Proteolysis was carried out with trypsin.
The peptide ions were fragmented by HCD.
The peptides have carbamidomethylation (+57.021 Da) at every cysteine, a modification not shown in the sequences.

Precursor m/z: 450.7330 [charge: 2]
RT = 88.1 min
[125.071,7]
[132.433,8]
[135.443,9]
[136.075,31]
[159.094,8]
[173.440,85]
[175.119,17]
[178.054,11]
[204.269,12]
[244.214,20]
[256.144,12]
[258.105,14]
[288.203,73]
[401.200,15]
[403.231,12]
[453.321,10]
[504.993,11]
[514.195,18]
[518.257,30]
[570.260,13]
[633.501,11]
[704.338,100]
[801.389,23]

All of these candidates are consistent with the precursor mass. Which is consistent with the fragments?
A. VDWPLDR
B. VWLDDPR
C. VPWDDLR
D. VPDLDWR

C, peptide VPWDDLR. b and y ions with a match: 4 for A, 3 for B, 7 for C and 4 for D.

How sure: 99%
Fragment assignments: 175.119 = y1+ +R; 288.203 = y2+ +L; 403.231 = y3+ +D; 518.257 = y4+ +D; 704.338 = y5+ +W; 801.389 = y6+ +P; 401.200 = y6++; 514.195 = int(PWDD); 159.094 = imm. W